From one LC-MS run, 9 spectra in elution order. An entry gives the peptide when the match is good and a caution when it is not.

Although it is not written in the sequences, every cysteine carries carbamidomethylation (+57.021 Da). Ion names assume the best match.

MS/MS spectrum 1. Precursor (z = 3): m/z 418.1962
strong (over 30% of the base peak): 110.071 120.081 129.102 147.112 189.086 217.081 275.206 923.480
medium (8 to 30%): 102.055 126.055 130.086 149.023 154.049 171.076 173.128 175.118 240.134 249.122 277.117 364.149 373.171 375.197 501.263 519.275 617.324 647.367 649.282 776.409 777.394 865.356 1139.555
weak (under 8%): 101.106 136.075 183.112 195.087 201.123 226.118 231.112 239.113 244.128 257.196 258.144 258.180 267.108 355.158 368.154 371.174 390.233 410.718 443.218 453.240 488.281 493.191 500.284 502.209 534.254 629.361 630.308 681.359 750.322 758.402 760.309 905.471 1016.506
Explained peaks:
- imm(E), 102.055
- imm(H), 110.071
- y1, 175.118
- b2, 239.113
- b3, 368.154
- y3, 375.197
- y7²⁺, 443.218
- y4, 488.281
- y5, 617.324
Proposed sequence: THEMHEIAER (90%)
Mass error: +0.1 ppm
Backbone bonds with an ion: 6 of 9
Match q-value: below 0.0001
Measured neutral mass: 1251.567 Da
Another precursor seems to contribute: LSEFEKEDKK/3 at m/z 418.22, with y1 147.112, b2 201.123, y2 275.206, y3 390.233, y4 519.275, y5 647.367, y6 776.409, y7 923.480, y9 1139.555

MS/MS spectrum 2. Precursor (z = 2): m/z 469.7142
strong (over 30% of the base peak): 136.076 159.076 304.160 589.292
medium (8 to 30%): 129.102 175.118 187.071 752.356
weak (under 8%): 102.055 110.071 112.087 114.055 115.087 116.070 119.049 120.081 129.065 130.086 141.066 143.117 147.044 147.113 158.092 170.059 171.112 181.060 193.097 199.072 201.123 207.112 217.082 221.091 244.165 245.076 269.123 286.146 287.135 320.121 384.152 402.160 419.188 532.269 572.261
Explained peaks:
- imm(E), 102.055
- imm(R-NH3), 112.087
- imm(Y), 136.076
- internal GL-CO, 143.117
- y1-NH3, 158.092
- a2, 159.076
- internal GL, 171.112
- y1, 175.118
- b2, 187.071
- internal YG-CO, 193.097
- internal DE-CO, 217.082
- internal YG, 221.091
- internal DE, 245.076
- y2-NH3, 287.135
- y2, 304.160
- y3-NH3, 402.160
- y3, 419.188
- y4, 532.269
- y5-NH3, 572.261
- y5, 589.292
- y6, 752.356
Proposed sequence: DAYGLDER (50%); else DAYGIDER (50%)
These differ only by I and L, which have the same mass.
Measured neutral mass: 937.414 Da

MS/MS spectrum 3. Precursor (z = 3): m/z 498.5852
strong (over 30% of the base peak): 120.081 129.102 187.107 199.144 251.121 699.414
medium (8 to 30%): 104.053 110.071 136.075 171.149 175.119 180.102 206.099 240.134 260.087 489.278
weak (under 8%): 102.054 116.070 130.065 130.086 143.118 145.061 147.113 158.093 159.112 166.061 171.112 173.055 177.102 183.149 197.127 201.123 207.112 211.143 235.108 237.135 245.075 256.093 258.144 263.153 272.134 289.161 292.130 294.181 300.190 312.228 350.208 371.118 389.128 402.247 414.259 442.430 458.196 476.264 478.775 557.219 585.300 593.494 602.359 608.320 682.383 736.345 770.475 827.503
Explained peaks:
- imm(E), 102.054
- imm(M), 104.053
- imm(F), 120.081
- y1-NH3, 158.093
- y1, 175.119
- a2, 251.121
- internal SGD, 260.087
- y2-NH3, 272.134
- y2, 289.161
- internal FSG, 292.130
- y6²⁺, 350.208
- internal SGDE, 389.128
- y3, 402.247
- y7²⁺, 414.259
- y8²⁺, 478.775
- y4, 489.278
- y5, 602.359
- y11²⁺, 608.320
- y6-NH3, 682.383
- y6, 699.414
- y7, 827.503
Proposed sequence: MFSGDEKPLSLNR (99%)
Mass error: -0.4 ppm
Backbone bonds with an ion: 9 of 12
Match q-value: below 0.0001
Measured neutral mass: 1492.734 Da

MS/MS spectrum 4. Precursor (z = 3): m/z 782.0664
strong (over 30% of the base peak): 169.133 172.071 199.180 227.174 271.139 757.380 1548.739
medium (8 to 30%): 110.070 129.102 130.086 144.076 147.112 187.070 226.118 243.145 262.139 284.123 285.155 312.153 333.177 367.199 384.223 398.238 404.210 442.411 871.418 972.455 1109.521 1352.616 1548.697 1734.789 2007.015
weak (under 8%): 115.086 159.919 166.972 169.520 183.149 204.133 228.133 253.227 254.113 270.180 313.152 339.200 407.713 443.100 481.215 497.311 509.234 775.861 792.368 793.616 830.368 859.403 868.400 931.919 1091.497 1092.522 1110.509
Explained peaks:
- imm(H), 110.070
- y1-H2O, 129.102
- y1-NH3, 130.086
- internal NG-CO, 144.076
- y1, 147.112
- internal NG, 172.071
- internal GE, 187.070
- a2, 199.180
- internal PQ, 226.118
- b2, 227.174
- internal IN, 228.133
- y2, 262.139
- internal GVI, 270.180
- internal NGV, 271.139
- internal GEP, 284.123
- internal ING, 285.155
- internal PVD, 312.153
- internal TNP, 313.152
- y3, 333.177
- internal INGV, 384.223
- b4, 398.238
- y4, 404.210
- b5, 497.311
- y7, 757.380
- y17-NH3²⁺, 859.403
- y8, 871.418
- y10-NH3, 1092.522
- y10, 1109.521
- y13, 1352.616
- y15, 1548.739
- y17, 1734.789
Proposed sequence: LINGVIGEPVDGAHTNPQQAADK (99%)
Mass error: -1.9 ppm
Backbone bonds with an ion: 13 of 22
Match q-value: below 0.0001
Measured neutral mass: 2343.177 Da

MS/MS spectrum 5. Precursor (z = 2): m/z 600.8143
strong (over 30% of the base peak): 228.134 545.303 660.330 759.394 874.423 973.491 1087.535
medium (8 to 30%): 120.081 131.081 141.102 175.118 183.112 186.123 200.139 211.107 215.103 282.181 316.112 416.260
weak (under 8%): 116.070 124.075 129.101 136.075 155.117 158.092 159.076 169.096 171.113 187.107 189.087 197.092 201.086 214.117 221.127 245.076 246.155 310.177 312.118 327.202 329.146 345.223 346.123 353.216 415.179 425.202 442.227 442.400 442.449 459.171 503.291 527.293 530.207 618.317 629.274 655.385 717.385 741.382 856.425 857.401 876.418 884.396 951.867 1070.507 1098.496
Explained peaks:
- y1-NH3, 158.092
- internal AV, 171.113
- y1, 175.118
- internal NV-CO, 186.123
- internal VD-CO, 187.107
- a2, 200.139
- internal EA, 201.086
- b2-NH3, 211.107
- internal NV, 214.117
- internal VD, 215.103
- b2, 228.134
- internal DE, 245.076
- y2, 246.155
- b3-NH3, 310.177
- internal DEA, 316.112
- b3, 327.202
- internal NVD, 329.146
- y3, 345.223
- internal VDEA, 415.179
- y4, 416.260
- b4-NH3, 425.202
- b4, 442.227
- internal DVDE, 459.171
- y5-H2O, 527.293
- y5, 545.303
- y6, 660.330
- y7-H2O, 741.382
- y7, 759.394
- y8-NH3, 857.401
- y8, 874.423
- y9, 973.491
- y10-NH3, 1070.507
- y10, 1087.535
Proposed sequence: INVDVDEAVAR (99%)
Mass error: -0.5 ppm
Backbone bonds with an ion: 10 of 10
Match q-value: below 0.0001
Measured neutral mass: 1199.614 Da

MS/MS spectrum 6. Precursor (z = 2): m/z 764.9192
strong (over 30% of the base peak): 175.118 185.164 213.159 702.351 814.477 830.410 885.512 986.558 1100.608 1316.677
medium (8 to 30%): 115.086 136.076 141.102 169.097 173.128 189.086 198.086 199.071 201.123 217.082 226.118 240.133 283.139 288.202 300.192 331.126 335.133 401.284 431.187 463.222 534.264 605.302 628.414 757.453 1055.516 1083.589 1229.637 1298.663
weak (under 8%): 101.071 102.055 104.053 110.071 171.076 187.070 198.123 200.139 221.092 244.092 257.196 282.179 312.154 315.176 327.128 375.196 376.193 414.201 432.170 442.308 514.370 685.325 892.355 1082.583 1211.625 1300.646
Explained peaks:
- imm(E), 102.055
- internal LS-CO, 173.128
- y1, 175.118
- a2, 185.164
- internal GE, 187.070
- internal SE-CO, 189.086
- internal SE-H2O, 199.071
- internal LS, 201.123
- b2, 213.159
- internal SE, 217.082
- internal EN, 244.092
- b3-H2O, 282.179
- y2, 288.202
- b3, 300.192
- internal SEN, 331.126
- y3, 401.284
- internal SENT, 432.170
- y4, 514.370
- y5, 628.414
- y6, 757.453
- y7, 814.477
- y8, 885.512
- y9, 986.558
- y10-H2O, 1082.583
- y10, 1100.608
- y11-H2O, 1211.625
- y11, 1229.637
- y12-H2O, 1298.663
- y12, 1316.677
Proposed sequence: VLSENTAGENILIR (99%)
Mass error: -1.2 ppm
Backbone bonds with an ion: 12 of 13
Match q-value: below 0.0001
Measured neutral mass: 1527.824 Da
Another precursor seems to contribute: YGNIEAEDVMDPQGAPAASGSGR/3 at m/z 764.68, with b2 221.092, b3 335.133, y4 376.193, y5 463.222, y6 534.264, y7 605.302, y8 702.351, y10 830.410, y12 1055.516

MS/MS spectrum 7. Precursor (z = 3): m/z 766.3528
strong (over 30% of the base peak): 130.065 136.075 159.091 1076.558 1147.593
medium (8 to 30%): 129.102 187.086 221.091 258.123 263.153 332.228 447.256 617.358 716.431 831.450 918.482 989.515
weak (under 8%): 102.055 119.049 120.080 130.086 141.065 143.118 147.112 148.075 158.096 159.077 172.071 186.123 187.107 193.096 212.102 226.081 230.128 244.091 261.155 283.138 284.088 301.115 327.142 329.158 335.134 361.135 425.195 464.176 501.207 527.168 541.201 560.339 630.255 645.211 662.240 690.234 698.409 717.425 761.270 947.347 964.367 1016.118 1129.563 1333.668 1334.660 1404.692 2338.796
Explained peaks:
- imm(E), 102.055
- y1-H2O, 129.102
- y1-NH3, 130.086
- imm(Y), 136.075
- internal AS-H2O, 141.065
- y1, 147.112
- internal AS, 159.077
- imm(W), 159.091
- internal GN, 172.071
- internal GK, 186.123
- a2, 193.096
- b2, 221.091
- internal NE-H2O, 226.081
- internal AW-CO, 230.128
- internal NE, 244.091
- internal AW, 258.123
- internal GNE, 301.115
- internal AWA, 329.158
- y3, 332.228
- b3, 335.134
- internal SASD, 361.135
- y4, 447.256
- b4, 464.176
- y5, 560.339
- y6, 617.358
- b7-NH3, 690.234
- y7-H2O, 698.409
- y7, 716.431
- y8, 831.450
- y9, 918.482
- b9-NH3, 947.347
- b9, 964.367
- y10, 989.515
- y11, 1076.558
- y12-H2O, 1129.563
- y12, 1147.593
- y13, 1333.668
- y13 M+1, 1334.660
- y14, 1404.692
Proposed sequence: YGNEGDAWAWASASDVGLDGKK (99%)
Mass error: -1.3 ppm
Backbone bonds with an ion: 16 of 21
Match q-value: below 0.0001
Measured neutral mass: 2296.037 Da

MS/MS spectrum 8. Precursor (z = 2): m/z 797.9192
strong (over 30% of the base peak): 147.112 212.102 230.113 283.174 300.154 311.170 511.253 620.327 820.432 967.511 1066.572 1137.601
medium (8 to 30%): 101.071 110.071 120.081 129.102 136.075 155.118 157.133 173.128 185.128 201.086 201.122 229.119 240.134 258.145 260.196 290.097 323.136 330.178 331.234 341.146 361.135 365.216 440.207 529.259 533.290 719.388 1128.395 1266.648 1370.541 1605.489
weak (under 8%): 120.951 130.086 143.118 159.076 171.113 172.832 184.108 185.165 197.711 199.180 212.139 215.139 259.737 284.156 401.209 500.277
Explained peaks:
- a2, 101.071
- imm(F), 120.081
- y1-H2O, 129.102
- y1-NH3, 130.086
- internal AV-CO, 143.118
- y1, 147.112
- internal AL-CO, 157.133
- internal GT, 159.076
- internal AV, 171.113
- internal TV-CO, 173.128
- internal AL, 185.128
- internal EA, 201.086
- internal TV, 201.122
- b3-H2O, 212.102
- internal VE, 229.119
- b3, 230.113
- internal GTV-H2O, 240.134
- internal GTV, 258.145
- y2, 260.196
- internal SSD, 290.097
- internal VEA, 300.154
- b4-H2O, 311.170
- y3, 331.234
- internal SSDA, 361.135
- b5-H2O, 440.207
- b6-H2O, 511.253
- b6, 529.259
- y5, 533.290
- y6, 620.327
- y7, 719.388
- y8, 820.432
- y9, 967.511
- y10, 1066.572
- y11, 1137.601
- y12, 1266.648
Proposed sequence: AGTVEAVFTVSSDALK (99%)
Mass error: -0.7 ppm
Backbone bonds with an ion: 12 of 15
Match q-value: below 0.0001
Measured neutral mass: 1593.824 Da

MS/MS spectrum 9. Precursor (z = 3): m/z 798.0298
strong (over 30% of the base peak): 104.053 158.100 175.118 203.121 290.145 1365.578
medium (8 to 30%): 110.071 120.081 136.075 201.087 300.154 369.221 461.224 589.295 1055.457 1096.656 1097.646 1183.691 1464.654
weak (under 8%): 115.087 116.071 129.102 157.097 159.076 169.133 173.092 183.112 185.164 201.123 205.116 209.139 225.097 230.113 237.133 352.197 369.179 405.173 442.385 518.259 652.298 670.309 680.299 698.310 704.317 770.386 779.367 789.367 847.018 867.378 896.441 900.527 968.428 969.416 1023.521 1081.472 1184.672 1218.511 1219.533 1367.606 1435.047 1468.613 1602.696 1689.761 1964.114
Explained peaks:
- imm(M), 104.053
- imm(H), 110.071
- imm(F), 120.081
- internal VG-CO, 129.102
- imm(Y), 136.075
- internal VG, 157.097
- internal GT, 159.076
- y1, 175.118
- internal SL-H2O, 183.112
- internal SL, 201.123
- a2, 203.121
- internal HV-CO, 209.139
- internal SH, 225.097
- internal HV, 237.133
- y2, 290.145
- internal DAL, 300.154
- y3, 405.173
- y4, 518.259
- y5, 589.295
- b7, 704.317
- y7, 867.378
- y8, 968.428
- y9, 1055.457
- y19²⁺, 1081.472
- y10, 1218.511
- y11, 1365.578
- y12, 1464.654
Proposed sequence: MVGTDSLSHVFYSTYDALDDR (99%)
Mass error: -0.6 ppm
Backbone bonds with an ion: 13 of 20
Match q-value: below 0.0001
Measured neutral mass: 2391.068 Da

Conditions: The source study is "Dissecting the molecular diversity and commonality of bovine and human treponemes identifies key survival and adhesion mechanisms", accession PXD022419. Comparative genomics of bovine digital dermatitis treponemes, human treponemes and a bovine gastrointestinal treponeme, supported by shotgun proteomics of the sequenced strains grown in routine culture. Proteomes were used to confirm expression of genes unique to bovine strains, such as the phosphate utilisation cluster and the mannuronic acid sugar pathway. Experimental condition: material: cell pellet. Protease: trypsin. Mass spectrometer used: Q Exactive.